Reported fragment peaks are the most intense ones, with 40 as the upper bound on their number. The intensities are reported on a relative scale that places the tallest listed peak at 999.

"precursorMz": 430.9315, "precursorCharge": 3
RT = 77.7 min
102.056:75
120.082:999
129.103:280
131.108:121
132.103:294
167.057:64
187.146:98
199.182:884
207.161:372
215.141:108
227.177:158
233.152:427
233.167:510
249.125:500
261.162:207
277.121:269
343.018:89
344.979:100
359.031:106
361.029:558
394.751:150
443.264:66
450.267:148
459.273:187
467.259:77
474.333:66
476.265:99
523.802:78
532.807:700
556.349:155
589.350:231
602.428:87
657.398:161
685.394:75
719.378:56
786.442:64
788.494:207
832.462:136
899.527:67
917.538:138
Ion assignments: 132.103 (y1 +I), 233.152 (y2 +T), 474.333 (y4 +KI), 602.428 (y5 +K), 788.494 (y7 +GE), 394.751 (y7^2+), 917.538 (y8 +E), 459.273 (y8^2+), 532.807 (y9^2+ +F), 589.350 (y10^2+ +L), 227.177 (b2 +LL), 215.141 (y2-H2O), 899.527 (y8-H2O), 450.267 (y8-H2O^2+), 523.802 (y9-H2O^2+), 199.182 (a2), 233.167 (internal LF-CO), 249.125 (internal FE-CO), 261.162 (internal LF), 277.121 (internal FE), 443.264 (internal GEKK), 102.056 (imm(E)), 120.082 (imm(F))
Best hit: LLFEGEKKITI - high
Modifications: none
Chemical formula: C61H103N13O17
Mass error: +10.2 ppm
Protein: DNA-directed RNA polymerase II subunit RPB11-a (POLR2J, P52435)
Organism: Homo sapiens
Neutral mass: 1289.773 Da
Order not fixed by the main ion series: G5-E6, K8-I9

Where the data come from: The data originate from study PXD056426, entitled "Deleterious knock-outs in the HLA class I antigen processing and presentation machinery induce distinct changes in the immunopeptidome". The sample material stems from Homo sapiens. Experimental condition: strain: HAP1; material: cultured cells; extract: HLA class I immunopeptides (W6/32 immunoprecipitation). Data were acquired on peptides that had not been treated with a protease. Tandem mass spectra were obtained on Q Exactive HF by means of HCD fragmentation.